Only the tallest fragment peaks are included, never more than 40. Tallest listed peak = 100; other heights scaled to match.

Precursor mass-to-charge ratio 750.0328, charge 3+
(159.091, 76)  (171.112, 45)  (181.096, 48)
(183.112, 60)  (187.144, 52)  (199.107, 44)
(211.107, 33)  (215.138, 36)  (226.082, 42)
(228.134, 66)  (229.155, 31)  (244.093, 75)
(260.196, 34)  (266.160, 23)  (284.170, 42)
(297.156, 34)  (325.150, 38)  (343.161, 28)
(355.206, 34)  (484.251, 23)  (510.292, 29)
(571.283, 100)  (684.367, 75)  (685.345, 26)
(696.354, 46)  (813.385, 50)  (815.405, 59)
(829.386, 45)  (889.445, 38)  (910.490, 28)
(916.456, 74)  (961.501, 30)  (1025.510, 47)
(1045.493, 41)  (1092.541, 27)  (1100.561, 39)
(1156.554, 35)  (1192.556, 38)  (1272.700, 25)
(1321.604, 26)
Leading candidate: LNPTLGTTEEFETMISEAHK (99%)
Modifications: none; Theoretical neutral mass: 2247.0729 Da; Mass error: +1.6 ppm; Matched intensity: 36%; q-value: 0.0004; Observed mass: 2247.077 Da; Residues whose order the peaks leave open: L1-N2, P3-E9, H19-K20
Assigned peaks: 284.170 (y2); 355.206 (y3); 484.251 (y4); 571.283 (y5); 684.367 (y6); 815.405 (y7); 916.456 (y8); 1045.493 (y9); 1192.556 (y10); 1321.604 (y11); 228.134 (b2); 266.160 (y2-H2O); 211.107 (b2-NH3)

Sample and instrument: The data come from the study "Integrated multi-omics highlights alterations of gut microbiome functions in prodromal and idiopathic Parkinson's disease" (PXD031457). Sample details: organism: human gut metagenome; material: feces. Enzymatic digestion was performed using trypsin. Analysis was carried out on Q Exactive HF.